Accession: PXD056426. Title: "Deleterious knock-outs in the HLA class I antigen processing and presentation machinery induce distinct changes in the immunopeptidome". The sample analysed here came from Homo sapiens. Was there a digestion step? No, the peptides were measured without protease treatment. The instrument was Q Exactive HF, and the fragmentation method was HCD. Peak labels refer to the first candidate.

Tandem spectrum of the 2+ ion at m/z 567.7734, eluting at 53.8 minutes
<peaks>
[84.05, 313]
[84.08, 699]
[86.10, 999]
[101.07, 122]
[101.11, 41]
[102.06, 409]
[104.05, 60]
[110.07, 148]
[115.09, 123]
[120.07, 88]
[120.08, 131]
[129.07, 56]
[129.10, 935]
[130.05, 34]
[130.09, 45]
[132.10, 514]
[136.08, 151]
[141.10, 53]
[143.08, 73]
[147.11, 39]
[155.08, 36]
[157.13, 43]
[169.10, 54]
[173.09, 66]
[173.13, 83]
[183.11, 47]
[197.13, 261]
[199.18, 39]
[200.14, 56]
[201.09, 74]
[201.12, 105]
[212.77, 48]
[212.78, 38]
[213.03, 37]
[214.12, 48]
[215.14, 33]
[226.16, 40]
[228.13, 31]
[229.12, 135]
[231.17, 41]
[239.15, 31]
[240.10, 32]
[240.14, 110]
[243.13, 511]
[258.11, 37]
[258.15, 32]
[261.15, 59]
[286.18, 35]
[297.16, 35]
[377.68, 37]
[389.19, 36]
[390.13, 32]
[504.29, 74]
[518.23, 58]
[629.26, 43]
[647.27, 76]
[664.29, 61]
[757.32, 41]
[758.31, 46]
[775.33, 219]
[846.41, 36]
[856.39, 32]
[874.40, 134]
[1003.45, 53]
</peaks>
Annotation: 132.10 y1+ +I, 261.15 y2+ +E, 258.15 b2+ +KE, 389.19 b3+ +M, 518.23 b4+ +E, 647.27 b5+ +E, 775.33 b6+ +Q, 874.40 b7+ +V, 1003.45 b8+ +E, 243.13 y2-H2O+, 240.14 b2-H2O+, 629.26 b5-H2O+, 757.32 b6-H2O+, 758.31 b6-NH3+, 856.39 b7-H2O+, 101.11 a1+, 846.41 a7+, 390.13 internal-EME, 84.05 immonium E-H2O, 84.08 immonium K-NH3, 86.10 immonium L/I, 101.07 immonium Q, 102.06 immonium E, 104.05 immonium M
Peptide call: KEMEEQVEI (high)
Modifications: none; Mass error: +4.2 ppm; Backbone bonds with an ion: 7 of 8; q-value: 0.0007; Stretches of unproven order: K1-E2